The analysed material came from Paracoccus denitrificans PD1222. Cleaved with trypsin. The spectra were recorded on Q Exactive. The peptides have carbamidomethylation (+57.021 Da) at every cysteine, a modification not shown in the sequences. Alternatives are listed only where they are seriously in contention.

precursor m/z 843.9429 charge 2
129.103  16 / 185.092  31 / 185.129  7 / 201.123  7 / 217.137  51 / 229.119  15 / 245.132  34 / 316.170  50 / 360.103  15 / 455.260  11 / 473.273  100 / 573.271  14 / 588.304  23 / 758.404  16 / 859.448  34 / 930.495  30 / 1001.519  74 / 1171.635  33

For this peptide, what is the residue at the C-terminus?
Lysine, written K.

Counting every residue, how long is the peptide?
A total of 17 residues.

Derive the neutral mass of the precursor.
That works out to 1685.871 Da: (m/z − 1.00728) × 2.

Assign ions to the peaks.
473.273  y4
588.304  y5 +D
758.404  y7 +GI
859.448  y8 +T
930.495  y9 +A
1001.519  y10 +A
1171.635  y12 +GI
245.132  b2 +ML
316.170  b3 +A
573.271  b6 +AEG
129.103  y1-H2O
455.260  y4-H2O
217.137  a2
185.129  internal LA
201.123  internal ID-CO
229.119  internal ID

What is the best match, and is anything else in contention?
MLAAEGIAATGIDPTQK, 99%